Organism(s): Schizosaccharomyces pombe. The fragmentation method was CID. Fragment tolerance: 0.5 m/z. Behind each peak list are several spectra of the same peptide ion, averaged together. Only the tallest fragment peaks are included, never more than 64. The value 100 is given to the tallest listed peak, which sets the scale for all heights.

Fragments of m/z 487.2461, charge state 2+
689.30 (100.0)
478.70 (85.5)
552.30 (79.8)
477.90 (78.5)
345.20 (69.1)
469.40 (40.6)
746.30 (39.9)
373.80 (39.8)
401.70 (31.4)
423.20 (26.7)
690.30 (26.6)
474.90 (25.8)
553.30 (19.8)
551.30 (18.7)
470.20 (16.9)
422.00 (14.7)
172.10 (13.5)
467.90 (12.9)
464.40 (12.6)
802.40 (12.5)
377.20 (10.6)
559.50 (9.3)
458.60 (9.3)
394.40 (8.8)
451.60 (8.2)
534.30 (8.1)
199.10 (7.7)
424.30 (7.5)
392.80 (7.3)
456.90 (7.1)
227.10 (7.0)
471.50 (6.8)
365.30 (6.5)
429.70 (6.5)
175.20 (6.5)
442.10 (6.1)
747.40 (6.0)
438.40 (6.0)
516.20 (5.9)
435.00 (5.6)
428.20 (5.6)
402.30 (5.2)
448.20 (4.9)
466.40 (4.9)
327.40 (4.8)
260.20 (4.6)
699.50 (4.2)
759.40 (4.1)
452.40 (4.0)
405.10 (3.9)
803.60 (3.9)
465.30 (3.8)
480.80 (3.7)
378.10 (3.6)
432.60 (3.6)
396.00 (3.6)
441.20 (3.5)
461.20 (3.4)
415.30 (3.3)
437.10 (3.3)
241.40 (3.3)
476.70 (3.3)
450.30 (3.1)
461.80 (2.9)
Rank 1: GNIHEFTR
Probability correct: 99%
PTMs: none | Monoisotopic mass: 972.4777 Da | Intensity explained: 51%
Labelled peaks:
689.30 (100.0) = y5
478.70 (85.5) = precursor-H2O^2
552.30 (79.8) = y4
477.90 (78.5) = unknown
345.20 (69.1) = y5^2
469.40 (40.6) = unknown
746.30 (39.9) = unknown
373.80 (39.8) = unknown
401.70 (31.4) = y6^2
423.20 (26.7) = y3
690.30 (26.6) = y5 13C
474.90 (25.8) = unknown
553.30 (19.8) = y4 13C
551.30 (18.7) = b5
470.20 (16.9) = unknown
422.00 (14.7) = unknown
172.10 (13.5) = b2
467.90 (12.9) = unknown
464.40 (12.6) = unknown
802.40 (12.5) = y6
377.20 (10.6) = unknown
559.50 (9.3) = unknown
458.60 (9.3) = unknown
394.40 (8.8) = unknown
451.60 (8.2) = unknown
534.30 (8.1) = b5-NH3 or y4-H2O
199.10 (7.7) = unknown
424.30 (7.5) = y3 13C
392.80 (7.3) = unknown
456.90 (7.1) = unknown
227.10 (7.0) = unknown
471.50 (6.8) = unknown
365.30 (6.5) = unknown
429.70 (6.5) = unknown
175.20 (6.5) = y1
442.10 (6.1) = unknown
747.40 (6.0) = unknown
438.40 (6.0) = unknown
516.20 (5.9) = unknown
435.00 (5.6) = unknown
428.20 (5.6) = unknown
402.30 (5.2) = unknown
448.20 (4.9) = unknown
466.40 (4.9) = unknown
327.40 (4.8) = unknown
260.20 (4.6) = unknown
699.50 (4.2) = unknown
759.40 (4.1) = unknown
452.40 (4.0) = unknown
405.10 (3.9) = unknown
803.60 (3.9) = y6 13C
465.30 (3.8) = unknown
480.80 (3.7) = unknown
378.10 (3.6) = unknown
432.60 (3.6) = unknown
396.00 (3.6) = unknown
441.20 (3.5) = unknown
461.20 (3.4) = unknown
415.30 (3.3) = unknown
437.10 (3.3) = unknown
241.40 (3.3) = unknown
476.70 (3.3) = unknown
450.30 (3.1) = unknown
461.80 (2.9) = unknown